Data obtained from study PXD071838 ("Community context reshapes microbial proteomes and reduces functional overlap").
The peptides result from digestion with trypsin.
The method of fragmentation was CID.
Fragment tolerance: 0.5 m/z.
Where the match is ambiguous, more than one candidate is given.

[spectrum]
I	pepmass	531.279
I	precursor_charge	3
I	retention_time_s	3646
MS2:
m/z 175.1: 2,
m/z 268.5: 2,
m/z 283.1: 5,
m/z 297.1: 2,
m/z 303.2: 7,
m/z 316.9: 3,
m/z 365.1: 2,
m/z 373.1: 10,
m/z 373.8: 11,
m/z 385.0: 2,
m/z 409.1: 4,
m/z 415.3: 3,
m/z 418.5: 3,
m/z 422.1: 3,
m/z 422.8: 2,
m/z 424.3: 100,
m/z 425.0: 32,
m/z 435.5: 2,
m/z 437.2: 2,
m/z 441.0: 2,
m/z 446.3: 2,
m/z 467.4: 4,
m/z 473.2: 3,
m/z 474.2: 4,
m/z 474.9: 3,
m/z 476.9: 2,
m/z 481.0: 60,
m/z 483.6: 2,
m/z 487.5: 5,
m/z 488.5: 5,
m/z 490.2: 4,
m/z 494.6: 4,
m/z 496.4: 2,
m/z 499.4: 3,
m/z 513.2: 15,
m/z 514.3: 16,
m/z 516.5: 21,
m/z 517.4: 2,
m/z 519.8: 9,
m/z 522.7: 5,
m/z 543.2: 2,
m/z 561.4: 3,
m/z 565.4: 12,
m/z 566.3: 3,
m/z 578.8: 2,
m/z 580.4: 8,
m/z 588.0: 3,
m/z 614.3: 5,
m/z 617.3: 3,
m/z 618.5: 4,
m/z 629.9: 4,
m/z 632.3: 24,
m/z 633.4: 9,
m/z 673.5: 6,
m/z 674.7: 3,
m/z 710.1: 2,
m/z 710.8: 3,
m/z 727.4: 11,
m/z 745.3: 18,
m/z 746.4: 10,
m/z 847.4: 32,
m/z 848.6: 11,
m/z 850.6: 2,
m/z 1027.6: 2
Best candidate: VFSVQALPGQFDQR (very strong)
Mods: none | Matched intensity: 66% | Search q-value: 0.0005 | Measured neutral mass: 1590.815 Da
Identified fragments: 175.1 [y1]; 303.2 [y2]; 373.1 [b7(2+)]; 424.3 [y7(2+)]; 481.0 [y8(2+)]; 514.3 [b10(2+)]; 516.5 [y9(2+)]; 561.4 [b5]; 565.4 [y4]; 566.3 [y4 isotope]; 580.4 [y10(2+)]; 588.0 [b11(2+)]; 614.3 [b6-18]; 629.9 [y11(2+)]; 632.3 [b6]; 633.4 [b6 isotope]; 673.5 [y12(2+)]; 727.4 [b7-18]; 745.3 [b7]; 746.4 [b7 isotope]; 847.4 [y7]; 1027.6 [b10]